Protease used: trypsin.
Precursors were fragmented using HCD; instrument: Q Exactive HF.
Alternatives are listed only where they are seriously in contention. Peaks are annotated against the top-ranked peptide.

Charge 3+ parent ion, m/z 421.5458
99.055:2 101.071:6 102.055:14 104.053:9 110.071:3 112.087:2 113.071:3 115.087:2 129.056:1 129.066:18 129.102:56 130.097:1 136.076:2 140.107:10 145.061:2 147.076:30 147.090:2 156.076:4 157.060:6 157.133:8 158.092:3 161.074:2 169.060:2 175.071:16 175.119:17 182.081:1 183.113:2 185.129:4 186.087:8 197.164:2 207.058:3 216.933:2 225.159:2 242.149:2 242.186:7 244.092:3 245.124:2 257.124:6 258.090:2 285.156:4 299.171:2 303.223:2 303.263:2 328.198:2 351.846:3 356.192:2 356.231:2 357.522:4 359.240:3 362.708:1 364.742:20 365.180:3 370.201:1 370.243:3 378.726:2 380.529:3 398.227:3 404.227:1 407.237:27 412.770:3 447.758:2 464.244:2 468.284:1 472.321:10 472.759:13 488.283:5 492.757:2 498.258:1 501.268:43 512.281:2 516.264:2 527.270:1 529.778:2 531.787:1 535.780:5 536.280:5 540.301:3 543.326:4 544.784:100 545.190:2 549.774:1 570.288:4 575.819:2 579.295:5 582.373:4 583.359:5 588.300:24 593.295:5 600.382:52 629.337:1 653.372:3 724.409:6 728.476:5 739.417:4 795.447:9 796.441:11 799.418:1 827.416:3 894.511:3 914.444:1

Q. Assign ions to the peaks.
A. 175.119: y1 +R, 543.326: y5, 378.726: y7^2 +GR, 407.237: y8^2 +G, 472.759: y9^2 +M, 501.268: y10^2 +G, 544.784: y11^2 +S, 588.300: y12^2 +S, 175.071: b2 +SS, 158.092: y1-17, 245.124: y2-17, 739.417: y7-17, 796.441: y8-17, 464.244: y9-17^2, 492.757: y10-17^2, 535.780: y11-18^2, 579.295: y12-18^2, 157.060: b2-18, 244.092: b3-18, 147.076: a2, 145.061: int. SG, 104.053: Imm-M, 112.087: Imm-R-17, 536.280: y11-18^2+i

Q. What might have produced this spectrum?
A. SSSGMGGRAPLSR
Estimated probability: 0.99

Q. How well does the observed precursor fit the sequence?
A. The calculated m/z is 421.5472, so the error is -3.3 ppm.

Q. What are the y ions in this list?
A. y1, y5, y7, y8, y9, y10, y11 and y12.

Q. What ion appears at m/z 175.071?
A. The signal at m/z 175.071 corresponds to b2, namely the first 2 residues (SS), charge 1+.